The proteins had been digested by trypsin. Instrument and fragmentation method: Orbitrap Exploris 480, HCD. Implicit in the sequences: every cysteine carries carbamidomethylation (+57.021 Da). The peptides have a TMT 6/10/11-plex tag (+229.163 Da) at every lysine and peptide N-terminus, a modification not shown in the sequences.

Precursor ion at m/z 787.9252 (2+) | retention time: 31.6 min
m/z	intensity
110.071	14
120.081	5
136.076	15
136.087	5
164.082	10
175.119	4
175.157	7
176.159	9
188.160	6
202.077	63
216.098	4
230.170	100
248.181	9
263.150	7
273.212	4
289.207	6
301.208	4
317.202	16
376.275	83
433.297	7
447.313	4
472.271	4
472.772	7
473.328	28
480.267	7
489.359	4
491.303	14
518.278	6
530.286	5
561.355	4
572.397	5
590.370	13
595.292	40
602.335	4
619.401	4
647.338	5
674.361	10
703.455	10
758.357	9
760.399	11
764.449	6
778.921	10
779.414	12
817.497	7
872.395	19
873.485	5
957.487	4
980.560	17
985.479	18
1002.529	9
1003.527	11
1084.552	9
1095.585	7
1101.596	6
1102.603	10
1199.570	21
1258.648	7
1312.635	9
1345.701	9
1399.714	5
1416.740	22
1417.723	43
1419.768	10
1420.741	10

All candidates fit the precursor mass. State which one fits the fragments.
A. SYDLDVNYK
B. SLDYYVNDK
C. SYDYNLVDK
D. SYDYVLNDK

Choice C (SYDYNLVDK).

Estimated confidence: secure
Marked peaks: 136.076: immonium Y; 230.170: tag ion; 289.207: a_1; 317.202: b_1; 376.275: y_1; 480.267: b_2; 491.303: y_2; 590.370: y_3; 595.292: b_3; 703.455: y_4; 758.357: b_4; 778.921: prec-H2O++; 779.414: prec-NH3++; 817.497: y_5; 872.395: b_5; 957.487: a_6; 980.560: y_6; 985.479: b_6; 1084.552: b_7; 1095.585: y_7; 1199.570: b_8; 1258.648: y_8